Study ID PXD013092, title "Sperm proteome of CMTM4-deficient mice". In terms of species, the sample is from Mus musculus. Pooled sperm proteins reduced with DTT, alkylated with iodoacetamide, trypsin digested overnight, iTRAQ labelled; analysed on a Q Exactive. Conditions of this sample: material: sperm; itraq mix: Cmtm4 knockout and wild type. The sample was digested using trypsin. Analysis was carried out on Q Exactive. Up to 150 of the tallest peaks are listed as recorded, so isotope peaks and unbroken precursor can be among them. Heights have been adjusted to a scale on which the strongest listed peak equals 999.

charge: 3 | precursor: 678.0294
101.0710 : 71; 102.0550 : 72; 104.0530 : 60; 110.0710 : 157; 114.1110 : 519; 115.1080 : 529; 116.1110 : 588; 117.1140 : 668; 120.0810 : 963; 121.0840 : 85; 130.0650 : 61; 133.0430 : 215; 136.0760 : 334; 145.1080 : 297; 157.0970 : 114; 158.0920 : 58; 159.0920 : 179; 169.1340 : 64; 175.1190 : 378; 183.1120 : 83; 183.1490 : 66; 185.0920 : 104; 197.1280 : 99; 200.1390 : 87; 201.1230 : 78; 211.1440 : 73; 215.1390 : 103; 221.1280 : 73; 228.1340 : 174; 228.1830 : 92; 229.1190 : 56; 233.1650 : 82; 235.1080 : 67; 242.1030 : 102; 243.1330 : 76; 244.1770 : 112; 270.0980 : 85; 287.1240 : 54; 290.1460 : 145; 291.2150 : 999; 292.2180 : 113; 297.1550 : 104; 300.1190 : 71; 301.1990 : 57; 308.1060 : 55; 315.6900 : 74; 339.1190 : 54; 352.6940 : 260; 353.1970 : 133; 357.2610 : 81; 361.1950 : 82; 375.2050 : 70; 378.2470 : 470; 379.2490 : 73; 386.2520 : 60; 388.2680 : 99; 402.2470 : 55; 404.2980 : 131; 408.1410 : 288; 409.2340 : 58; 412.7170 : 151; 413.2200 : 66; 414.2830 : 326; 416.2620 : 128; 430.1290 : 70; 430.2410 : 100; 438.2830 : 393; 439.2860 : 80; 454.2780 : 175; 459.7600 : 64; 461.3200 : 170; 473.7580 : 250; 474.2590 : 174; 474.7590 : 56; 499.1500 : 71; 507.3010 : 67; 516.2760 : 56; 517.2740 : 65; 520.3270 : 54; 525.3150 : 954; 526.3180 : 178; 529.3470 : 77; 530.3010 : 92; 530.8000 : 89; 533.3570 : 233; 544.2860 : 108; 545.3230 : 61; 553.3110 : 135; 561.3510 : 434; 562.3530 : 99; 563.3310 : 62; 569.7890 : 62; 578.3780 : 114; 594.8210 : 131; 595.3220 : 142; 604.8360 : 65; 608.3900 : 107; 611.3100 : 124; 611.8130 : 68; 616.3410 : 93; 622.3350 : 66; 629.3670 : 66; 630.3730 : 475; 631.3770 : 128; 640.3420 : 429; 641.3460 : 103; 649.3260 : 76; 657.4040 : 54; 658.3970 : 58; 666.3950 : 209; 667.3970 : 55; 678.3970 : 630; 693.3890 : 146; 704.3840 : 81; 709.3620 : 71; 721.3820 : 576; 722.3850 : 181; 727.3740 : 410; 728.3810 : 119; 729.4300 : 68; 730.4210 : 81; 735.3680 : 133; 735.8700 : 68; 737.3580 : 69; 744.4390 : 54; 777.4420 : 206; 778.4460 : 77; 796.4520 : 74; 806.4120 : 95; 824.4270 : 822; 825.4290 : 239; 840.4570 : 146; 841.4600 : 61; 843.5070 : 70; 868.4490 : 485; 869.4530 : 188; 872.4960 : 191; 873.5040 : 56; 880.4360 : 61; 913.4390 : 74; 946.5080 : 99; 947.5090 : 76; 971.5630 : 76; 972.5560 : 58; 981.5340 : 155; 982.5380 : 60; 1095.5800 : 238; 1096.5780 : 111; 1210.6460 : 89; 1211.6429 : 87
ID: (+144.10)-VLGFC(+57.02)FLNLPSN(+0.98)FSK(+144.10), probability 99%
PTMs: an iTRAQ 4-plex tag on the N-terminus, carbamidomethylation on C5, deamidation on N12 and an iTRAQ 4-plex tag on K15; Explained intensity: 56%; Bonds covered: 14 of 14; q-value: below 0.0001; Source protein: Sodium/potassium-transporting ATPase subunit alpha-4 (Atp1a4, Q9WV27); Location: 562-576; Species: Mus musculus; Order not shown by the fragments: none
What each peak is:
- y1, 291.2150
- y2, 378.2470
- y3, 525.3150
- y4, 640.3420
- y5, 727.3740
- y6, 824.4270
- y6^2+, 412.7170
- b1, 244.1770
- b2, 357.2610
- b3, 414.2830
- b4, 561.3510
- b5, 721.3820
- b6, 868.4490
- b7, 981.5340
- b8, 1095.5800
- y3-H2O, 507.3010
- y4-H2O, 622.3350
- y5-H2O, 709.3620
- y6-H2O, 806.4120
- y8-H2O^2+, 517.2740
- a4, 533.3570
- a5, 693.3890
- a6, 840.4570
- int. PS-CO, 157.0970
- int. LP-CO, 183.1490
- int. PS, 185.0920
- int. LN-CO, 200.1390
- int. LP, 211.1440
- int. LN, 228.1340
- int. FS, 235.1080
- int. PSN(+0.98), 300.1190
- int. FC(+57.02), 308.1060
- int. FLN, 375.2050
- immonium F, 120.0810
- immonium C(cam), 133.0430
- intact tag, 145.1080
- reporter, 114.1110
- reporter, 115.1080
- reporter, 116.1110
- reporter, 117.1140
- immonium F M+1, 121.0840
- y1 M+1, 292.2180
- y2 M+1, 379.2490
- y6^2+ M+1, 413.2200
- y3 M+1, 526.3180
- b4 M+1, 562.3530
- y4 M+1, 641.3460
- b5 M+1, 722.3850
- y5 M+1, 728.3810
- y6 M+1, 825.4290
- a6 M+1, 841.4600
- b6 M+1, 869.4530
- b7 M+1, 982.5380
- b8 M+1, 1096.5780